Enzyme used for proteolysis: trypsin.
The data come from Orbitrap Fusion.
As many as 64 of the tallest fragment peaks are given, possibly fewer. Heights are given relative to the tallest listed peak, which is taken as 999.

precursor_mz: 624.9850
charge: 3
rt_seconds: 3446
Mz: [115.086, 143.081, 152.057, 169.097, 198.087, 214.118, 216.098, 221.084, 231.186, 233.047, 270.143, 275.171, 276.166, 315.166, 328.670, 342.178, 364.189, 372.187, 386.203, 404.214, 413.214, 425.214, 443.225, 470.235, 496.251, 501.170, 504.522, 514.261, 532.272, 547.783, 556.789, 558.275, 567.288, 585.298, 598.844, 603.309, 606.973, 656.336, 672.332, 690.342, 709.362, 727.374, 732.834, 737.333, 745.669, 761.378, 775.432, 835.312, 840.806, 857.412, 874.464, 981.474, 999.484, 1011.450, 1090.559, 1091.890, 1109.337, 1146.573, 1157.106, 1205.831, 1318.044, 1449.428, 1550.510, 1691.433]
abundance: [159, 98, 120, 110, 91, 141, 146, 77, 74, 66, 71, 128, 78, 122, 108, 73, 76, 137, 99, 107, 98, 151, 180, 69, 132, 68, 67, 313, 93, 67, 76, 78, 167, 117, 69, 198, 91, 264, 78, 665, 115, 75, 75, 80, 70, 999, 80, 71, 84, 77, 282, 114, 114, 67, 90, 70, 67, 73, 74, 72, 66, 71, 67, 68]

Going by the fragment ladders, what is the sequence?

The precursor m/z of 624.9850 at charge 3+ translates to a neutral mass of 1871.933 Da.

y ions: C-terminus first, starting mass water plus a proton (19.018):
y? 275.171: +256.153 = tentatively K + Q, order unknown
y? 404.214: +129.043 = E
y? 532.272: +128.058 = Q
y? 603.309: +71.037 = A
y? 690.342: +87.033 = S
y? 761.378: +71.036 = A
y? 874.464: +113.086 = L/I
y? 1146.573: +272.109 = residues left unassigned
Delta mass, final y ion to intact peptide (MH+): 726.37 = residues left unassigned

Stepping through the b ions from the N-terminus, beginning from a proton (1.007):
b2 143.081: +142.074 = a gap consistent with A + A
b3 214.118: +71.037 = A
b4 315.166: +101.048 = T
b5 372.187: +57.021 = G
b6 443.225: +71.038 = A
b7 514.261: +71.036 = A
b8 585.298: +71.037 = A
b9 656.336: +71.038 = A
b10 727.374: +71.038 = A
b? 999.484: +272.110 = residues left unassigned

From these steps alone: [142.074 Da]ATGAAAAA[272.110 Da]LASAQE[256.153 Da]. Each L may be isoleucine.

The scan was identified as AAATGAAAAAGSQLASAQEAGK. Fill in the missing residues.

142.074 Da is AA, whose residues add up to 142.074.
272.110 Da is GSQ, whose residues add up to 272.112.
256.153 Da is AGK, whose residues add up to 256.154.
Peptide mass: 1871.934 Da (calculated).

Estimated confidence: 99%
Marked peaks: 115.086 = a2, 143.081 = b2, 198.087 = internal SQ-H2O, 214.118 = b3, 216.098 = internal SQ, 275.171 = y3, 315.166 = b4, 372.187 = b5, 386.203 = y4-H2O, 404.214 = y4, 425.214 = b6-H2O, 443.225 = b6, 496.251 = b7-H2O, 514.261 = b7, 532.272 = y5, 567.288 = b8-H2O, 585.298 = b8, 603.309 = y6, 656.336 = b9, 672.332 = y7-H2O, 690.342 = y7, 709.362 = b10-H2O, 727.374 = b10, 761.378 = y8, 874.464 = y9, 981.474 = b13-H2O, 999.484 = b13, 1146.573 = y12